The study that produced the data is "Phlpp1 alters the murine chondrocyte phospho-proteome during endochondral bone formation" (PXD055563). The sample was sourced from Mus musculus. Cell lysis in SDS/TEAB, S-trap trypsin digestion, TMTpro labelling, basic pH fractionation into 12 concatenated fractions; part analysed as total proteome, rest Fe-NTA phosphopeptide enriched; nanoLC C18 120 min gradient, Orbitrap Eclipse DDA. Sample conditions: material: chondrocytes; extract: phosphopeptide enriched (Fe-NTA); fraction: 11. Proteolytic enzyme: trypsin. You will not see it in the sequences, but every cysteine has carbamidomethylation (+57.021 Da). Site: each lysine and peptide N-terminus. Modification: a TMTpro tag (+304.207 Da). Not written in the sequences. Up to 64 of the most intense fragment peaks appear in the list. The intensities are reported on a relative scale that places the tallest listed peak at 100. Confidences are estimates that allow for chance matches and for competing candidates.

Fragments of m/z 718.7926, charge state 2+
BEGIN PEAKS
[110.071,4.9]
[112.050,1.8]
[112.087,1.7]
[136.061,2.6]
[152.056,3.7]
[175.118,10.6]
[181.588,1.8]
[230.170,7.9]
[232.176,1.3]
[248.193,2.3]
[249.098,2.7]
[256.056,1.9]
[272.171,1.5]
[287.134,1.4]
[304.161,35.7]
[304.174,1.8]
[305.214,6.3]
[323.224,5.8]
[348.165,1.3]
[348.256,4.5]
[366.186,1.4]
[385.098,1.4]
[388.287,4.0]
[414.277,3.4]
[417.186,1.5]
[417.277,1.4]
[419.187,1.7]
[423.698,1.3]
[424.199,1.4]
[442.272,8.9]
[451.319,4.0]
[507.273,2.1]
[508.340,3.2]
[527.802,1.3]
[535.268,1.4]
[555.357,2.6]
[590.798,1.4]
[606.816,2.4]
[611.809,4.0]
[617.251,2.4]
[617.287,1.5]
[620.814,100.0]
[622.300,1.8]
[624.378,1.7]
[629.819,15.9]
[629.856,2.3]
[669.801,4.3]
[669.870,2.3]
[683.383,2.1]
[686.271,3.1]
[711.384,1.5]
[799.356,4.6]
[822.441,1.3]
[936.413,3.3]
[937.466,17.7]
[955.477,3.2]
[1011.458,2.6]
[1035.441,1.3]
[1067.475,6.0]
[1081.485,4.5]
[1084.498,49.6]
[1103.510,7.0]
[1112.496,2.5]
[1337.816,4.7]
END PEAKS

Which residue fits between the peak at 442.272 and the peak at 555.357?
It works out to 113.085, which fits leucine or isoleucine (L/I) (residue mass 113.084).

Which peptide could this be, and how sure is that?
HIS[+79.9663]ES[+79.9663]DER
Certainty: 0.99
Competing matches: n/a

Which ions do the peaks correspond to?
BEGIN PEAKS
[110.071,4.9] Imm-H
[112.050,1.8] unassigned
[112.087,1.7] Imm-R-NH3
[136.061,2.6] unassigned
[152.056,3.7] unassigned
[175.118,10.6] y1
[181.588,1.8] unassigned
[230.170,7.9] unassigned
[232.176,1.3] unassigned
[248.193,2.3] unassigned
[249.098,2.7] unassigned
[256.056,1.9] unassigned
[272.171,1.5] unassigned
[287.134,1.4] y2-NH3
[304.161,35.7] y2
[304.174,1.8] unassigned
[305.214,6.3] whole tag
[323.224,5.8] unassigned
[348.165,1.3] unassigned
[348.256,4.5] unassigned
[366.186,1.4] unassigned
[385.098,1.4] unassigned
[388.287,4.0] unassigned
[414.277,3.4] a1
[417.186,1.5] unassigned
[417.277,1.4] unassigned
[419.187,1.7] y3
[423.698,1.3] unassigned
[424.199,1.4] unassigned
[442.272,8.9] b1
[451.319,4.0] unassigned
[507.273,2.1] unassigned
[508.340,3.2] unassigned
[527.802,1.3] unassigned
[535.268,1.4] unassigned
[555.357,2.6] b2
[590.798,1.4] unassigned
[606.816,2.4] unassigned
[611.809,4.0] unassigned
[617.251,2.4] y5-H3PO4
[617.287,1.5] unassigned
[620.814,100.0] unassigned
[622.300,1.8] unassigned
[624.378,1.7] b3-H3PO4
[629.819,15.9] unassigned
[629.856,2.3] unassigned
[669.801,4.3] precursor-H3PO4++
[669.870,2.3] unassigned
[683.383,2.1] unassigned
[686.271,3.1] unassigned
[711.384,1.5] unassigned
[799.356,4.6] unassigned
[822.441,1.3] unassigned
[936.413,3.3] unassigned
[937.466,17.7] unassigned
[955.477,3.2] unassigned
[1011.458,2.6] unassigned
[1035.441,1.3] b6-H3PO4
[1067.475,6.0] unassigned
[1081.485,4.5] unassigned
[1084.498,49.6] unassigned
[1103.510,7.0] unassigned
[1112.496,2.5] unassigned
[1337.816,4.7] unassigned
END PEAKS

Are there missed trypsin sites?
Missed cleavages: none.

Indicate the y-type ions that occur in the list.
y1, y2 and y3.

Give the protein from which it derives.
Pericentriolar material 1 protein (Pcm1, Q9R0L6), residues 1430 to 1437.